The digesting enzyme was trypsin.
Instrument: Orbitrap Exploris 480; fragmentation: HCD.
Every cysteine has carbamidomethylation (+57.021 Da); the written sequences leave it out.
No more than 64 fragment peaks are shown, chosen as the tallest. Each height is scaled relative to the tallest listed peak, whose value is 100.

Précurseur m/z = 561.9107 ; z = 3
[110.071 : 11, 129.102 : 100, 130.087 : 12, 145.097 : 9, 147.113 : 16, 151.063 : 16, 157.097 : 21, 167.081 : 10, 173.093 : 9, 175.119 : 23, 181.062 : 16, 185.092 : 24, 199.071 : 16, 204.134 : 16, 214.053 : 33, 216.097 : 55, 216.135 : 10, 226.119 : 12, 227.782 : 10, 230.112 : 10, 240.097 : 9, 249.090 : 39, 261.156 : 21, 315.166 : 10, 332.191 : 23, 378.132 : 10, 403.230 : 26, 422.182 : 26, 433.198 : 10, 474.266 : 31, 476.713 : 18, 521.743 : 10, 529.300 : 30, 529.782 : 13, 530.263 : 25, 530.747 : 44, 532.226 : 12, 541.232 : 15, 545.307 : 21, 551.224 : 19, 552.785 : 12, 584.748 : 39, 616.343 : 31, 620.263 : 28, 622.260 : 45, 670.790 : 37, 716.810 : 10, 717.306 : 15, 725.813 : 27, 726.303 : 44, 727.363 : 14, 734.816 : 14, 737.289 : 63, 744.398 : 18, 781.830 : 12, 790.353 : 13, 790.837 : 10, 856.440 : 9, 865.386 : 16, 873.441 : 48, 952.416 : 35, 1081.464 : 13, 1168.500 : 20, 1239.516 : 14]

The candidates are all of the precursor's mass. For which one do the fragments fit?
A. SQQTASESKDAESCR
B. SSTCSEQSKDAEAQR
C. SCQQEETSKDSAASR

SQQTASESKDAESCR (A). Totals of matched b and y ions: 18 for A, 1 for B and 1 for C.

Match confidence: very strong, 99%
Annotation: 737.289 y6, 216.097 b2, 622.260 y5, 726.303 y13-17(2+), 584.748 y10(2+), 670.790 y12(2+), 952.416 y8, 620.263 y11(2+), 725.813 y13-18(2+), 422.182 y3, 175.119 y1, 1168.500 y10, 551.224 y4, 476.713 y8(2+), 199.071 b2-17, 865.386 y7, 541.232 y9(2+), 734.816 y13(2+), 1239.516 y11, 1081.464 y9, 532.226 y9-18(2+), 216.135 internal SK, 230.112 internal QT, 433.198 y7(2+), 315.166 internal KDA, 145.097 internal TA-28, 173.093 internal TA
Further peaks fit a co-eluting peptide: TM[+15.9949]EQAAAAANK (2+, m/z 561.27): 147.113 y1, 249.090 b2, 261.156 y2, 332.191 y3, 378.132 b3, 403.230 y4, 474.266 y5, 545.307 y6, 616.343 y7, 744.398 y8, 873.441 y9